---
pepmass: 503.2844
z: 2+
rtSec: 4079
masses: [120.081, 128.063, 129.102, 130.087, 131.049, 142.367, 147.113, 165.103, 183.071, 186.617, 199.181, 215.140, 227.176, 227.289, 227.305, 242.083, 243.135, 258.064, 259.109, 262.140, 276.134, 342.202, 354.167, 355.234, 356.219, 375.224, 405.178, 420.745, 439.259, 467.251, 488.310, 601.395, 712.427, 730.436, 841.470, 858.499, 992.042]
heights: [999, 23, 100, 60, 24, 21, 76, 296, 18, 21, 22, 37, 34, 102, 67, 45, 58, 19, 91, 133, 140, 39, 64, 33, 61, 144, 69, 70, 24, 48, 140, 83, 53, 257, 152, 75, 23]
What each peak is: y1+ at 147.113; y2+ at 262.140; y3+ at 375.224; y4+ at 488.310; y5+ at 601.395; y6+ at 730.436; y7+ at 858.499; b2+ at 276.134; b3+ at 405.178; y1-H2O+ at 129.102; y1-NH3+ at 130.087; y6-H2O+ at 712.427; y7-NH3+ at 841.470; y7-H2O++ at 420.745; b2-NH3+ at 259.109; int(IL-CO) at 199.181; int(EI-CO) at 215.140; int(IL) at 227.176; int(EI) at 243.135; int(LLD) at 342.202; int(EIL) at 356.219; imm(F) at 120.081
Putative IDs: {"FQEILLDK": "almost certain, 99%"}
Mods: none
Share of listed intensity explained: 78%
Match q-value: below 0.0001
Residues whose order the peaks leave open: none

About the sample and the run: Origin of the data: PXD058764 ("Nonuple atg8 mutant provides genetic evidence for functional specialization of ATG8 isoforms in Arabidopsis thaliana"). Species sampled: Arabidopsis thaliana. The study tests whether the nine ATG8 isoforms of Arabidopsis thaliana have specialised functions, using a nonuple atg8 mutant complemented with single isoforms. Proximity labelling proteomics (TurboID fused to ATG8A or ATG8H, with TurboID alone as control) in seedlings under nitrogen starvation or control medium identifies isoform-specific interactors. Sample details: strain: Col-0; material: seedlings, 7-day-old; extract: streptavidin pull-down of biotinylated proteins, on-bead trypsin digest. Digestion protease: trypsin. How were the spectra acquired? On Orbitrap Exploris 480, using HCD.